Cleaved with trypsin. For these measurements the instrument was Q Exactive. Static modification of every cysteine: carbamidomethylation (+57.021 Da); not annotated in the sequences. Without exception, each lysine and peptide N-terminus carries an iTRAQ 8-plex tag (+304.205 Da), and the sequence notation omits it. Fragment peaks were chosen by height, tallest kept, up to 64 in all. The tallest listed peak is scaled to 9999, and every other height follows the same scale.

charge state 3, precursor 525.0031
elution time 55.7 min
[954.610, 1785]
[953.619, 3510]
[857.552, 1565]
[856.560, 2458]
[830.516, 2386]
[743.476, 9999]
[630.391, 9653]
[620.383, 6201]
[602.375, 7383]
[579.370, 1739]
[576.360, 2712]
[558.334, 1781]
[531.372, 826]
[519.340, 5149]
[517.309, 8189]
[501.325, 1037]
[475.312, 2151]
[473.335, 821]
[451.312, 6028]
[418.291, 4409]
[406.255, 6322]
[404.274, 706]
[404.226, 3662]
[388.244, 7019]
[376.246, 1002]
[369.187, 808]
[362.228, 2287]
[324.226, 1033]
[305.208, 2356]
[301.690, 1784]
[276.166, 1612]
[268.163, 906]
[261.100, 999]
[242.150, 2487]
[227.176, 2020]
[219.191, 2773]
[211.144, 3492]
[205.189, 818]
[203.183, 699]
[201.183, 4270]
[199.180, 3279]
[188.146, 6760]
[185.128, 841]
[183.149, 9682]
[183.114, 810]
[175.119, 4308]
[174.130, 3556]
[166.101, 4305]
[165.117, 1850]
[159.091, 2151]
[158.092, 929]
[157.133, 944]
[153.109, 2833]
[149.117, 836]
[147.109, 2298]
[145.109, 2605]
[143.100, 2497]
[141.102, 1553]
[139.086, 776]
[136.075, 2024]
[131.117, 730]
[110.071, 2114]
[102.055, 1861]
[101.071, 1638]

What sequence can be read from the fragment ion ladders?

The precursor sits at m/z 525.0031 with charge 3+, so the neutral mass is 1571.987 Da.

Here is the y series, read from the C-terminus and starting from water plus a proton (19.018):
y1 175.119: +156.101 = R
y2 276.166: +101.047 = T
y3 404.226: +128.060 = Q
y4 517.309: +113.083 = L/I
y5 630.391: +113.082 = L/I
y6 743.476: +113.085 = L/I
y7 856.560: +113.084 = L/I
y8 953.619: +97.059 = P
From the last y ion to the intact peptide (MH+): 619.38 = a stretch that the mass alone does not identify

b ions, from the N-terminus, starting at a proton (1.007):
b1 406.255: +405.248 = T with the terminal +304.21
b2 519.340: +113.085 = L/I
b3 620.383: +101.043 = T
b5 830.516: +210.133 = maybe L/I + P; order not shown

The spectrum matches TLTPILLLQTR, whose calculated mass is 1571.992 Da. The ladders do not distinguish L from I.

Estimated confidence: 99%
Peak assignments: 743.476 y6; 630.391 y5; 517.309 y4; 602.375 b3-H2O; 406.255 b1; 620.383 b3; 519.340 b2; 175.119 y1; 404.226 y3; 953.619 y8; 856.560 y7; 830.516 b5; 101.071 Q immonium; 276.166 y2; 501.325 b2-H2O; 324.226 internal PIL; 158.092 y1-NH3